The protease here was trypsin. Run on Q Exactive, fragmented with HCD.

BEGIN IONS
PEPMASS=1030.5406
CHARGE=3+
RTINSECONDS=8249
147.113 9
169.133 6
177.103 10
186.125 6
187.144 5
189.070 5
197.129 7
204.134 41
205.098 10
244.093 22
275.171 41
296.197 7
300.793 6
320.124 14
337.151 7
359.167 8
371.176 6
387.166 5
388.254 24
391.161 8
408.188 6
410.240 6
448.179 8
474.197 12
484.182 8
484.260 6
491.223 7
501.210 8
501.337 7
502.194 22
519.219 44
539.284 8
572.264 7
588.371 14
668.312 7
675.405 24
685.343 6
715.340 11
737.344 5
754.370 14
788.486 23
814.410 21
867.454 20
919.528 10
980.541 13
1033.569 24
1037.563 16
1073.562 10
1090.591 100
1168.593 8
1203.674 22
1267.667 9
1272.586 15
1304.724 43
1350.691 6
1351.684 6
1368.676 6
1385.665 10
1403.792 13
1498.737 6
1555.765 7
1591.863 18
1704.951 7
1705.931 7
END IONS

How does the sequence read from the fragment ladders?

The precursor appears at m/z 1030.5406 with charge 3+; its neutral mass is 3088.600 Da.

Reading from the C-terminal end, the y series starts at water plus a proton (19.018):
y1 147.113: +128.095 = K
y2 204.134: +57.021 = G
y3 275.171: +71.037 = A
y4 388.254: +113.083 = L/I
y5 501.337: +113.083 = L/I
y6 588.371: +87.034 = S
y7 675.405: +87.034 = S
y8 788.486: +113.081 = L/I
y9 919.528: +131.042 = M
y10 1033.569: +114.041 = N
y11 1090.591: +57.022 = G
y12 1203.674: +113.083 = L/I
y13 1304.724: +101.050 = T
y14 1403.792: +99.068 = V
y16 1591.863: +188.071 = a mass that would fit G + M, or S + T
y17 1704.951: +113.088 = L/I
From the final y ion to the full peptide (MH+): 1384.66 = a stretch of undetermined residues

The b series goes from the N-terminus, and its starting value is a proton (1.007):
b2 205.098: +204.091 = a mass that would fit F + G
b3 320.124: +115.026 = D
b4 448.179: +128.055 = Q
b5 519.219: +71.040 = A
b7 715.340: +196.121 = a mass that would fit P + V
b8 814.410: +99.070 = V
b(n) 1272.586: +458.176 = a stretch of undetermined residues
b(n) 1385.665: +113.079 = L/I
b(n) 1555.765: +170.100 = a mass that would fit A + V, or G + L/I

b 1555.765 plus y 1591.863 differs from the neutral mass plus two protons by 57.01 = G
b 1555.765 plus y 1403.792 differs from the neutral mass plus two protons by 131.06 = M

So far the sequence reads {204.091}DQA{196.121}V{458.176}LLGMVTLGNMLSSLLAGK, with masses in place of the unread parts. Leu and Ile weigh the same, so both are written L.

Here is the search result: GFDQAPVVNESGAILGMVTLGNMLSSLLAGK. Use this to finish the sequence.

204.091 = GF (calculated 204.090)
196.121 = PV (calculated 196.121)
458.176 = NESGA (calculated 458.176)
Its calculated mass is 3088.594 Da, and the precursor gives 3088.600.

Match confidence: 0.99
Ions assigned: [(147.113, "y1"), (204.134, "y2"), (275.171, "y3"), (388.254, "y4"), (501.337, "y5"), (588.371, "y6"), (675.405, "y7"), (788.486, "y8"), (919.528, "y9"), (1033.569, "y10"), (1090.591, "y11"), (1203.674, "y12"), (1304.724, "y13"), (1403.792, "y14"), (1591.863, "y16"), (1704.951, "y17"), (205.098, "b2"), (320.124, "b3"), (448.179, "b4"), (519.219, "b5"), (715.340, "b7"), (814.410, "b8"), (1272.586, "b13"), (1385.665, "b14"), (1555.765, "b16"), (186.125, "y2-18"), (1073.562, "y11-17"), (501.210, "b5-18"), (502.194, "b5-17"), (177.103, "a2"), (491.223, "a5"), (169.133, "int(PV-28)"), (189.070, "int(GM)"), (197.129, "int(PV)"), (244.093, "int(DQ)"), (296.197, "int(PVV)"), (391.161, "int(FDQ)"), (410.240, "int(PVVN)"), (539.284, "int(PVVNE)")]